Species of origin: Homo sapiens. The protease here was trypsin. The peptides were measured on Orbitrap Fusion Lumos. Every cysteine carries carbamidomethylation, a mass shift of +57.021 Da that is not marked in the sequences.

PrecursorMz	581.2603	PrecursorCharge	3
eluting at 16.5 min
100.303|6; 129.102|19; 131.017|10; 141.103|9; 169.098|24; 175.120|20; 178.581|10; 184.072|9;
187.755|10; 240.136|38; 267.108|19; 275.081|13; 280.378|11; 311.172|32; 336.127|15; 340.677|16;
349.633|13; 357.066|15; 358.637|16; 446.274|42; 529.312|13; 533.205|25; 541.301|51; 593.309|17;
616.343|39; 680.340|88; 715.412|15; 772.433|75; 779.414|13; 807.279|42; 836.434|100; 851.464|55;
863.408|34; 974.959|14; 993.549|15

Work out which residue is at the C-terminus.
R (arginine).

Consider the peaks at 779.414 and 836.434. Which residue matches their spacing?
Difference 57.020, in line with glycine (G) (residue mass 57.021).

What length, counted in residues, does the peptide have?
The peptide is 15 residues long.

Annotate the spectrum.
836.434 = y8, 680.340 = y6, 772.433 = y8-CH4SO, 807.279 = b6, 446.274 = y4, 616.343 = y6-CH4SO, 533.205 = b4, 175.120 = y1, 593.309 = y5, 340.677 = y6 2+, 715.412 = y7-CH4SO, 529.312 = y5-CH4SO, 779.414 = y7

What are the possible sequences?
{"QEQM(+15.99)CNVGVSM(+15.99)GLTR": "99%"}